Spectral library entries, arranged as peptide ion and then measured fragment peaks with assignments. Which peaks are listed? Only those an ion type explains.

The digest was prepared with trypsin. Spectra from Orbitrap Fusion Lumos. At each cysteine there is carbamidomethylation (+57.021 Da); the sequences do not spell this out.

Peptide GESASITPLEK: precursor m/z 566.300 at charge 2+
pk 129.1023 634 (y1-H2O+)
pk 130.0864 212 (y1-NH3+)
pk 147.1129 436 (y1+)
pk 159.0766 556 (a2+)
pk 173.1287 999 (internal SI-CO)
pk 187.0715 490 (b2+)
pk 201.1237 547 (internal SI)
pk 256.0933 303 (b3-H2O+)
pk 258.1452 131 (y2-H2O+)
pk 274.1042 166 (b3+)
pk 276.1561 154 (y2+)
pk 327.1305 134 (b4-H2O+)
pk 340.1877 126 (internal PLE)
pk 486.2926 926 (y4+)
pk 587.3400 535 (y5+)
pk 700.4230 254 (y6+)
pk 787.4550 761 (y7+)
pk 858.4906 221 (y8+)
pk 945.5156 393 (y9+)
Probability correct: 99%

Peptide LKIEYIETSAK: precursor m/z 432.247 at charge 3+
pk 129.1023 999 (y1-H2O+)
pk 130.0864 470 (y1-NH3+)
pk 136.0758 826 (Y immonium)
pk 147.1129 888 (y1+)
pk 200.1396 140 (y2-H2O+)
pk 201.1236 124 (y2-NH3+)
pk 218.1501 333 (y2+)
pk 242.1866 160 (b2+)
pk 305.1824 395 (y3+)
pk 406.2290 386 (y4+)
pk 517.2621 484 (y5-H2O+)
pk 534.2920 165 (internal KIEY)
pk 535.2728 731 (y5+)
pk 647.3741 252 (b5+)
pk 648.3633 191 (y6+)
Probability correct: 99%

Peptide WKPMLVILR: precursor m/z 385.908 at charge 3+
pk 158.0918 110 (b2++)
pk 159.0912 160 (W immonium)
pk 175.1185 999 (y1+)
pk 185.1646 108 (internal LV-CO)
pk 201.1047 90 (internal PM-CO)
pk 213.1596 66 (internal LV)
pk 229.1000 190 (internal PM)
pk 271.1762 203 (y2-NH3+)
pk 288.2029 349 (y2+)
pk 298.1543 109 (b2-NH3+)
pk 342.1841 139 (internal PML)
pk 401.2871 714 (y3+)
pk 470.2784 47 (internal KPML)
pk 500.3550 448 (y4+)
pk 526.2466 67 (b4-NH3+)
pk 613.4399 158 (y5+)
pk 639.3331 52 (b5-NH3+)
pk 744.4811 66 (y6+)
pk 841.5312 82 (y7+)
Probability correct: 99%